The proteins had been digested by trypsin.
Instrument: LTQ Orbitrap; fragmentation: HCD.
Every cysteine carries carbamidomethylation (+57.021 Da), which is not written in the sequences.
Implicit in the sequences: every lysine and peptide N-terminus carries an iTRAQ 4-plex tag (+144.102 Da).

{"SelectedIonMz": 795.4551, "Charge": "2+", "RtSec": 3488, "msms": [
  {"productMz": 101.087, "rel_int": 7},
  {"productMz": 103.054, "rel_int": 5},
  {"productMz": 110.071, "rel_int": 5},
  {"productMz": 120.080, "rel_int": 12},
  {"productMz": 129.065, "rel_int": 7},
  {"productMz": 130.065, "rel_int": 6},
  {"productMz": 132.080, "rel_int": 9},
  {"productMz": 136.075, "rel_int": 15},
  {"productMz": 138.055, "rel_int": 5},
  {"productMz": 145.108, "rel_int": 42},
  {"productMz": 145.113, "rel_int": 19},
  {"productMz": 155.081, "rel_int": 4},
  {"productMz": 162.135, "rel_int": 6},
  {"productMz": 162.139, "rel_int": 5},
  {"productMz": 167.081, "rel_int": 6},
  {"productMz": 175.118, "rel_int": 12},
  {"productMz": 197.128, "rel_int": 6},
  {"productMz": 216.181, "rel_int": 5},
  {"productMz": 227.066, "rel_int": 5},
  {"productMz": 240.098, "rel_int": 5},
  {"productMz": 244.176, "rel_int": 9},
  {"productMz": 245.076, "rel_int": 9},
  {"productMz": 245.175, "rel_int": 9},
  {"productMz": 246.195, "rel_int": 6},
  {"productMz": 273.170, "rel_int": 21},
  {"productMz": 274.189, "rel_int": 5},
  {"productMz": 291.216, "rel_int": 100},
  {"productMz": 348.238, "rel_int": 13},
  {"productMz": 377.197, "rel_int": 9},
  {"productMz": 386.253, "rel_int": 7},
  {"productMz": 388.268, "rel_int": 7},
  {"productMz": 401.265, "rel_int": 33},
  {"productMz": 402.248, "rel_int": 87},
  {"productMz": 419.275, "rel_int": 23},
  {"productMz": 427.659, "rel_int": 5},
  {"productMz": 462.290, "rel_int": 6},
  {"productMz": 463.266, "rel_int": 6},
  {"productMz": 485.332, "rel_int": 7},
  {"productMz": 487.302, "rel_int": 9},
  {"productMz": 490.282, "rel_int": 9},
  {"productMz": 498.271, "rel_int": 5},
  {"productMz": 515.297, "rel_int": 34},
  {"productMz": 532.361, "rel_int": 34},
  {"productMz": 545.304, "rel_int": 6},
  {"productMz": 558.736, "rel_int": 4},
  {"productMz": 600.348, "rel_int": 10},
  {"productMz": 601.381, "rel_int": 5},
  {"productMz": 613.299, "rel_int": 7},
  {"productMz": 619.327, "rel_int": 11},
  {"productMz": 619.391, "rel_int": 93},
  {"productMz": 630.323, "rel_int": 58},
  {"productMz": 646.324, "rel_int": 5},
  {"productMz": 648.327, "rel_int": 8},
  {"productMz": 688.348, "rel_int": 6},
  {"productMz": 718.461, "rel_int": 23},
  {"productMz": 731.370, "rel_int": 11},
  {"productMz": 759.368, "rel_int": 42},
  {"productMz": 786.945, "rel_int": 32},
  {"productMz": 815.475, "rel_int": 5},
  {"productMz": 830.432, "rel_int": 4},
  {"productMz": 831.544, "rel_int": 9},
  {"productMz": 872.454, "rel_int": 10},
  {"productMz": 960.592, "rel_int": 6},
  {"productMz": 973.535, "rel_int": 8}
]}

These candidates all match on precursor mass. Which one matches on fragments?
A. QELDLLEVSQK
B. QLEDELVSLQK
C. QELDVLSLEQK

B. For the b and y ions, the match counts are 6 for A, 13 for B and 6 for C.

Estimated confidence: secure
Annotated peaks:
291.216: y1
419.275: y2
532.361: y3
619.391: y4
718.461: y5
831.544: y6
960.592: y7
273.170: b1
386.253: b2
515.297: b3
630.323: b4
759.368: b5
872.454: b6
274.189: y1-NH3
401.265: y2-H2O
402.248: y2-NH3
601.381: y4-H2O
498.271: b3-NH3
613.299: b4-NH3
245.175: a1
487.302: a3
731.370: a5
786.945: precursor-NH3 2+
227.066: internal ED-H2O
245.076: internal ED